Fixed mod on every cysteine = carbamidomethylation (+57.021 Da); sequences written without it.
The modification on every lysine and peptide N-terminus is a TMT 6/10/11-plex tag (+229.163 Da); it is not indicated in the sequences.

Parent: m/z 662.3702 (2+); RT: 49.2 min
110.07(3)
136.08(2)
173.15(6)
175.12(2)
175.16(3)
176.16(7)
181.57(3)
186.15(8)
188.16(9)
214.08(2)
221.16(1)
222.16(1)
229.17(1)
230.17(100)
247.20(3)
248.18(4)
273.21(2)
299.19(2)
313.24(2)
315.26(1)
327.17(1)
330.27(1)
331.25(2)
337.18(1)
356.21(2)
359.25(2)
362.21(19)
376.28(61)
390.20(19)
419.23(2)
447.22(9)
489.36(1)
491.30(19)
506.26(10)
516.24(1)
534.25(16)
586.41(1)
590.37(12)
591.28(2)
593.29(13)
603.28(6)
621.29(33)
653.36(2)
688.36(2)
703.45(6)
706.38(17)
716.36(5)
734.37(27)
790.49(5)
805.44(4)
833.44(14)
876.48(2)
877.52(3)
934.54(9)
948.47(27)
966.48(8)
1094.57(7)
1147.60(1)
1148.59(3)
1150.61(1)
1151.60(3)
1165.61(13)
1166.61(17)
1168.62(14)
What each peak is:
y1 +K 376.28
y2 +D 491.30
y3 +V 590.37
y4 +L 703.45
y5 +S 790.49
y6 +S 877.52
y7 +G 934.54
b1 +C 390.20
b2 +G 447.22
b3 +S 534.25
b4 +S 621.29
b5 +L 734.37
b6 +V 833.44
b7 +D 948.47
y1-NH3 359.25
b3-H2O 516.24
b4-H2O 603.28
b5-H2O 716.36
a1 362.21
a2 419.23
a3 506.26
a4 593.29
a5 706.38
a6 805.44
precursor-H2O^2+ 653.36
tag ion 230.17
Proposed peptide: CGSSLVDK - almost certain, 99%
Calculated monoisotopic mass: 1322.7270 Da | Cleavages seen: 7 of 7 | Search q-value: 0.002

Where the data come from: Organism of origin: Mus musculus. Sample conditions: strain: C57BL/6J background; material: hippocampus; time: postnatal day 20; extract: total proteome (phospho-enrichment flow-through), high-pH reversed-phase fraction; tmt mix: 5 control and 5 Ndr1/2 double knockout hippocampi; fraction: high-pH fraction 4. The protein sample was treated with trypsin for digestion. Mass spectrometer: Orbitrap Eclipse. Fragmentation method: HCD.